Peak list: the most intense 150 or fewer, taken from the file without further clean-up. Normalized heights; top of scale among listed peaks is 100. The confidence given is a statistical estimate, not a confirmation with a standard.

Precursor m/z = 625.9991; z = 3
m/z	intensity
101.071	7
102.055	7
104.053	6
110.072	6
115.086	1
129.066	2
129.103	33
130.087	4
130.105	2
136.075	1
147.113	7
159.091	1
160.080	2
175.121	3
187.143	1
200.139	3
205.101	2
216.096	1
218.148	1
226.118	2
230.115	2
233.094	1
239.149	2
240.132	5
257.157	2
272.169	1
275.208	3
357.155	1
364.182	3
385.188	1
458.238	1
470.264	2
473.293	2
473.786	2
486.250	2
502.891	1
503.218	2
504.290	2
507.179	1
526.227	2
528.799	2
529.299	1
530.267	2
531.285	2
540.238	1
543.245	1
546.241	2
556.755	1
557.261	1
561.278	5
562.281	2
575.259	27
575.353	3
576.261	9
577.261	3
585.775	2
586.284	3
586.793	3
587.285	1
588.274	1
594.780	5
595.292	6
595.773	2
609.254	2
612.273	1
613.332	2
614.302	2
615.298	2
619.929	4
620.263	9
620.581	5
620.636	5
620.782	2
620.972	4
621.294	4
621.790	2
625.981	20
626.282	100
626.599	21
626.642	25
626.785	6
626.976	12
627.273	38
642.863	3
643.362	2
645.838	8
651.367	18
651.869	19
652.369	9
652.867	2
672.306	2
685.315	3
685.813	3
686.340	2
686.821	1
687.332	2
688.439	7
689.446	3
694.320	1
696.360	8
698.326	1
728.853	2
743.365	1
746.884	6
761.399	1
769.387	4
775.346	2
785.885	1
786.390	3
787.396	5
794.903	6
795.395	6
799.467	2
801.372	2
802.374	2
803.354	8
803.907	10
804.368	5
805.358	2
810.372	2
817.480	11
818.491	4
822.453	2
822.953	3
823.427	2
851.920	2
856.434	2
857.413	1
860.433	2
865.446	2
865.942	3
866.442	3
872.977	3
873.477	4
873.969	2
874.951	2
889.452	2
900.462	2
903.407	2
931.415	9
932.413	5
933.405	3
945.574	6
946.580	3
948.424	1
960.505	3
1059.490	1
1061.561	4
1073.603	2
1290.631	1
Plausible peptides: {"MTARDPMQKELATQKK": "high"}
Chemical formula: C78H138N24O25S2
Calculated mass: 1874.9706 Da
Explained intensity: 35%
Backbone bonds with an ion: 10 of 15
Stretches of unproven order: A3-D5, P6-M7, A12-Q14
Ion assignments: 101.071 [imm Q], 102.055 [imm E], 104.053 [imm M], 129.103 [y1-18], 130.087 [y1-17], 130.105 [y1-18 isotope], 147.113 [y1], 205.101 [a2], 233.094 [b2], 275.208 [y2], 473.293 [y8^2], 575.259 [b5], 575.353 [y5], 576.261 [b5 isotope], 577.261 [b5 2nd isotope], 585.775 [b10-18^2], 594.780 [b10^2], 614.302 [int PMQKE], 651.367 [y11^2], 651.869 [y11^2 isotope], 652.369 [y11^2 2nd isotope], 652.867 [y11^2 3rd isotope], 688.439 [y6], 689.446 [y6 isotope], 728.853 [b13-17^2], 799.467 [y7-18], 803.354 [b7], 817.480 [y7], 818.491 [y7 isotope], 822.453 [y14^2], 822.953 [y14^2 isotope], 856.434 [b15-18^2], 865.446 [b15^2], 865.942 [b15^2 isotope], 866.442 [b15^2 2nd isotope], 872.977 [y15^2], 873.477 [y15^2 isotope], 931.415 [b8], 932.413 [b8 isotope], 945.574 [y8], 946.580 [y8 isotope]

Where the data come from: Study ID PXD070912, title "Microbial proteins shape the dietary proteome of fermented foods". Recorded for this sample: material: tempeh; extract: SDS lysate, S-Trap tryptic peptides. The sample was digested using trypsin. Instrument and fragmentation method: Orbitrap Exploris 480, HCD.